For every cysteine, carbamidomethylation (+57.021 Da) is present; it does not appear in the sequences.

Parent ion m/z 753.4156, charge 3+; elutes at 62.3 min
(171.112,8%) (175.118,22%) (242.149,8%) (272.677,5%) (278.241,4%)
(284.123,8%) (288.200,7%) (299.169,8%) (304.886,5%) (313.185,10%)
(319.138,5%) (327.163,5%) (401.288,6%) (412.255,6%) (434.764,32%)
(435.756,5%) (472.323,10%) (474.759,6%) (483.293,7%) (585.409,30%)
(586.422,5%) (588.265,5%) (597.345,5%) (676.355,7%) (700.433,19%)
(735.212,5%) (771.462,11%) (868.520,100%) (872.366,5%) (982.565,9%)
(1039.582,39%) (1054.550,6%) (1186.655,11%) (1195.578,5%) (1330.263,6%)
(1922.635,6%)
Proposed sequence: AVAGLAAGGLGSFFGNPADLALIR
Match probability: 99%
Mods: none; Calculated monoisotopic mass: 2257.2219 Da; Precursor mass error: +1.4 ppm; Bond coverage: 16 of 23; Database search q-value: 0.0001; Protein's organism: Toxoplasma gondii; Neutral mass: 2257.225 Da; Order taken from the database: A1-V2, A7-F13
Interpreted peaks: 171.112 = b2, 175.118 = y1, 242.149 = b3, 284.123 = internal-PAD, 288.200 = y2, 299.169 = b4, 313.185 = internal-AGLA, 319.138 = internal-FGN, 401.288 = y3, 412.255 = b5, 434.764 = y8 2+, 472.323 = y4, 483.293 = b6, 585.409 = y5, 700.433 = y6, 771.462 = y7, 868.520 = y8, 982.565 = y9, 1039.582 = y10, 1054.550 = b13-H2O, 1186.655 = y11

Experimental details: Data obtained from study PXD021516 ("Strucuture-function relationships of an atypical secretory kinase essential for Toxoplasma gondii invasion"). The sample under study is from Toxoplasma gondii GT1. RON4 immunoprecipitate run into SDS-PAGE gel, in-gel trypsin digestion, nanoLC (Easy nLC 1000, C18) on Q Exactive Plus Orbitrap. The sample was digested using trypsin. The instrument in this experiment was Q Exactive Plus.